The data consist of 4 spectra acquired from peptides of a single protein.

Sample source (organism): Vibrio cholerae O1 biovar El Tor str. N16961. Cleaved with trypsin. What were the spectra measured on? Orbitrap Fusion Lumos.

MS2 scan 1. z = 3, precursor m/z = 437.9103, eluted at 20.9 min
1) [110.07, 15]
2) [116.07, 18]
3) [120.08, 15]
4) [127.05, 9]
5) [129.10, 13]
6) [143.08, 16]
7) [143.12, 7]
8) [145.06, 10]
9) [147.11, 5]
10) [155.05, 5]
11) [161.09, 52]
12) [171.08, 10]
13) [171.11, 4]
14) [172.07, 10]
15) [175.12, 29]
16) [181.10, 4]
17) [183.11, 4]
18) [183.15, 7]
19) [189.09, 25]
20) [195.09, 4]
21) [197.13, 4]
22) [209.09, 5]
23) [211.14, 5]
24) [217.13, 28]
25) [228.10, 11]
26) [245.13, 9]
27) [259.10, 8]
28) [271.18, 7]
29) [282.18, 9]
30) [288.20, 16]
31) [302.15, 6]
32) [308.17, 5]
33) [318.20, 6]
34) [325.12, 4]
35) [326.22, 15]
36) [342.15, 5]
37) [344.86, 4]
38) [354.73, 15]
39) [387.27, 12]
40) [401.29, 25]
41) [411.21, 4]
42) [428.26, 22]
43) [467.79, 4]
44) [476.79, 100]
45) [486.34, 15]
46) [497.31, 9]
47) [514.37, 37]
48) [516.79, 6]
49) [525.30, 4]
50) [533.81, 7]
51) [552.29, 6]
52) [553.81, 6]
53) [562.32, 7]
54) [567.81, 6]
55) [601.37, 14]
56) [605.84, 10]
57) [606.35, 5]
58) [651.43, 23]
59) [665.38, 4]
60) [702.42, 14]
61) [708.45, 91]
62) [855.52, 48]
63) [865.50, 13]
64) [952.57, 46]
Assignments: y1 175.12, y2 288.20, y3 401.29, y4 514.37, y5 651.43, y5++ 326.22, y6 708.45, y6++ 354.73, y7 855.52, y7++ 428.26, y8 952.57, y8++ 476.79, y9++ 533.81, y10++ 562.32, y11++ 605.84, b2 189.09, y2-NH3 271.18, y9-NH3++ 525.30, y10-NH3++ 553.81, b2-H2O 171.08, b3-H2O 228.10, a2 161.09, int. SG-H2O 127.05, int. SG 145.06, int. GN 172.07, int. PF-CO 217.13, int. PF 245.13, int. SGN 259.10, int. PFG 302.15, int. GHI 308.17, int. PFGHII 665.38, imm. H 110.07, imm. F 120.08
Suggested sequence: TSGNPFGHIILR (confidence 0.99)

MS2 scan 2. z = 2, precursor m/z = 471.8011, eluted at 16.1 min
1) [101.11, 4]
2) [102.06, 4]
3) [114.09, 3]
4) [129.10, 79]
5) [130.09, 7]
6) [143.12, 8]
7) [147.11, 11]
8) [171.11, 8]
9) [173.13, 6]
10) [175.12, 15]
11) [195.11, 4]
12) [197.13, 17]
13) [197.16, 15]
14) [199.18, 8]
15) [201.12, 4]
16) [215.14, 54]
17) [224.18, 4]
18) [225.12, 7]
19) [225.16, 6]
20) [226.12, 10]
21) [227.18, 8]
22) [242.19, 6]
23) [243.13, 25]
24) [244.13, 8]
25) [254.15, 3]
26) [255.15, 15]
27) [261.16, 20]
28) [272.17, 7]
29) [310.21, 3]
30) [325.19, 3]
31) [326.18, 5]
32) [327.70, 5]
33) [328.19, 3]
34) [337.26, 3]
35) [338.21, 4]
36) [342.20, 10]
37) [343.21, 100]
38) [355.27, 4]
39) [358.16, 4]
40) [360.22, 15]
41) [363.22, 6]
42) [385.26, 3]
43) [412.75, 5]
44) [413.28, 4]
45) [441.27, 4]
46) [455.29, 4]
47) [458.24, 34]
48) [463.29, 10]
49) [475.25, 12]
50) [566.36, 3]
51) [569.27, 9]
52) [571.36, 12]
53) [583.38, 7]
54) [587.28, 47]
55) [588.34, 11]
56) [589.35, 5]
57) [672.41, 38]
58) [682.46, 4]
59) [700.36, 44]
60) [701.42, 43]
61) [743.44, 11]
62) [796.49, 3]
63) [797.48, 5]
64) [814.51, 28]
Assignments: y1 147.11, y2 261.16, y3 360.22, y4 475.25, y5 588.34, y6 701.42, y7 814.51, b2 242.19, b3 355.27, b5 583.38, b7 796.49, y1-H2O 129.10, y1-NH3 130.09, y2-NH3 244.13, y7-NH3 797.48, b2-H2O 224.18, b2-NH3 225.16, b3-H2O 337.26, b5-NH3 566.36, a1 101.11, precursor-NH3++ 463.29, int. LDV 328.19, int. LLD 342.20, int. LLDV 441.27, int. LLLD 455.29
Suggested sequence: KLLLDVNK (confidence 0.99)
Another precursor seems to contribute: ELLEDPAR (2+, m/z 471.75): y1 175.12, b2 243.13, y3 343.21, y4 458.24, y5 587.28, y6 700.36

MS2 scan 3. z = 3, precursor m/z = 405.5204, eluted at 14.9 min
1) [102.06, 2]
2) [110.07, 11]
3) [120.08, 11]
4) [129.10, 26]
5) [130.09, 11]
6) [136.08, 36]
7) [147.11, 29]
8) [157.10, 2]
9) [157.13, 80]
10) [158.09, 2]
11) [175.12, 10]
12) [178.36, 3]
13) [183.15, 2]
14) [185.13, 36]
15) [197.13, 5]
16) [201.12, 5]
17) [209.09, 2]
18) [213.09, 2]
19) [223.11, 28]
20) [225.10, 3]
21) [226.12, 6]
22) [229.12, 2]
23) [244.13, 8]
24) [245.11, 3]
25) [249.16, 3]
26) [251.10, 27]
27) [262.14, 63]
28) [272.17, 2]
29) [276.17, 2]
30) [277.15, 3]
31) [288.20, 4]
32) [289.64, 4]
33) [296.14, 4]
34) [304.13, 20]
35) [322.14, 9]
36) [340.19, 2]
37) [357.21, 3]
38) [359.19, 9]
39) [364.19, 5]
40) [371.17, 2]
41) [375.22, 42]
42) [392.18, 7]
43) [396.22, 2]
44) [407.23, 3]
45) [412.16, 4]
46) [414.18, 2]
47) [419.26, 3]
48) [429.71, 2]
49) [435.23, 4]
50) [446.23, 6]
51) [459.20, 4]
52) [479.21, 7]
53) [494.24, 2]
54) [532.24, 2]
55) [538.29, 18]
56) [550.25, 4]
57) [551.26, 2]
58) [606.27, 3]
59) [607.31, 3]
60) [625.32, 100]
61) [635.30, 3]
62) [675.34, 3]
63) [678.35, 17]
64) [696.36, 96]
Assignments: y1 147.11, y2 262.14, y3 359.19, y4 446.23, b3 296.14, b4 459.20, b5 606.27, y1-H2O 129.10, y1-NH3 130.09, y2-H2O 244.13, y2-NH3 245.11, imm. H 110.07, imm. F 120.08, imm. Y 136.08
Suggested sequence: ASHYFYSPDK (confidence 0.99)

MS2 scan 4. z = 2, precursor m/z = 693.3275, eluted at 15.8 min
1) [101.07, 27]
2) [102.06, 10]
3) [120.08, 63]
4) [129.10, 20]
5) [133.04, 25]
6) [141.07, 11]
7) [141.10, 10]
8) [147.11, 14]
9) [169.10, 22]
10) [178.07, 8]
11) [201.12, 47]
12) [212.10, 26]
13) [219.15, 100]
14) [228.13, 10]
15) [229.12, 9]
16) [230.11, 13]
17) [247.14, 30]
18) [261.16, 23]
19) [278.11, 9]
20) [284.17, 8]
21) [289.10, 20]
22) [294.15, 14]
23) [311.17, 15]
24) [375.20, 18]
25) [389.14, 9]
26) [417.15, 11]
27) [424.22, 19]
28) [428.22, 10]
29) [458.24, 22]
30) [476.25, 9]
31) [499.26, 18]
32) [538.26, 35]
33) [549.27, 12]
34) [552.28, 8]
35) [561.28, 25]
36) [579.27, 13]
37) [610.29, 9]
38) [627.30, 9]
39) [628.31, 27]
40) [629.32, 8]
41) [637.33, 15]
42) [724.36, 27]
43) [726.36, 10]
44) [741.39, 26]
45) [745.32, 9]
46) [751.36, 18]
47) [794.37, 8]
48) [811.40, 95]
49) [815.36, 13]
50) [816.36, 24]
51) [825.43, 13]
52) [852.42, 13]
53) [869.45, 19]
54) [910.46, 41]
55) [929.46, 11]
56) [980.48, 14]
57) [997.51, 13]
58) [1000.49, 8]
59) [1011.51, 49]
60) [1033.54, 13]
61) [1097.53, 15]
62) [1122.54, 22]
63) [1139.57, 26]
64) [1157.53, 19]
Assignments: y1 147.11, y2 284.17, y4 428.22, y5 499.26, y6 628.31, y7 741.39, y8 869.45, y9 997.51, y10 1157.53, y10++ 579.27, b2 229.12, b3 389.14, y1-H2O 129.10, y6-H2O 610.29, y7-NH3 724.36, y8-NH3 852.42, y9-NH3 980.48, y11-NH3++ 627.30, a2 201.12, int. C[+57.0215]QQ 417.15, imm. Q 101.07, imm. E 102.06, imm. C(cam) 133.04
Suggested sequence: DIC[+57.0215]QQIEAGSHK (confidence 0.99)
Another precursor seems to contribute: FVQTVSSVNYNK (2+, m/z 693.36): b2 247.14, y2 261.16, b3 375.20, y3 424.22, y4 538.26, y5 637.33, y7 811.40, y8 910.46, y9 1011.51, y10 1139.57

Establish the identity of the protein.
Phospho-2-dehydro-3-deoxyheptonate aldolase (VC_1507, Q9KRX6).

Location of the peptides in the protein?
KLLLDVNK (170-177), ASHYFYSPDK (247-256), TSGNPFGHIILR (265-276), DICQQIEAGSHK (327-338).

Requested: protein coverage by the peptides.
11% of the protein: 42 of 395 residues.